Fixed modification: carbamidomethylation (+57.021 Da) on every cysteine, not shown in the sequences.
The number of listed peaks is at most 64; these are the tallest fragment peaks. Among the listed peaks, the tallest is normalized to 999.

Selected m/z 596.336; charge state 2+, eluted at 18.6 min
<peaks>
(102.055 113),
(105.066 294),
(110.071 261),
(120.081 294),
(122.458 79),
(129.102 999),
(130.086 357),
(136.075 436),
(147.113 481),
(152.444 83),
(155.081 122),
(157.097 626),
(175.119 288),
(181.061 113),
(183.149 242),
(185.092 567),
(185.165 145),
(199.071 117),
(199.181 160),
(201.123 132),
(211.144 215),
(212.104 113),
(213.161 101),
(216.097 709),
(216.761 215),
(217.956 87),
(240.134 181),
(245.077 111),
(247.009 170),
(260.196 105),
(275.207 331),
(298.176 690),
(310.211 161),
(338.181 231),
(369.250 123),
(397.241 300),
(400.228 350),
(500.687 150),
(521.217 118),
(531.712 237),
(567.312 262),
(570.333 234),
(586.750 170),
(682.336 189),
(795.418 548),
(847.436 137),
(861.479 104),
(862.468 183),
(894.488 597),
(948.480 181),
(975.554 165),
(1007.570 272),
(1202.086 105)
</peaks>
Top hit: SPLVLDYEKK
Chance of being right: 99%
Modifications: none
Matched intensity: 56%
Bonds covered: 7 of 9
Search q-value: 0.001
Protein match: Uncharacterized protein (H312_03032, A0A059EXF8)
Protein positions: 205-214
Protein's organism: Anncaliia algerae
Observed mass: 1190.657 Da
Fragment ions:
147.113	y1
275.207	y2
567.312	y4
682.336	y5
795.418	y6
894.488	y7
1007.570	y8
185.092	b2
298.176	b3
397.241	b4
129.102	y1-H2O
130.086	y1-NH3
157.097	a2
369.250	a4
183.149	int(PL-CO)
185.165	int(LV-CO)
211.144	int(PL)
213.161	int(LV)
310.211	int(PLV)
102.055	imm E
136.075	imm Y

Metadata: In terms of species, the sample is from Anncaliia algerae. Recorded for this sample: material: purified polar tubes from germinated spores; extract: 2.5% SDS extract. The proteins underwent trypsin digestion. Acquisition details: instrument Q Exactive HF, fragmentation HCD.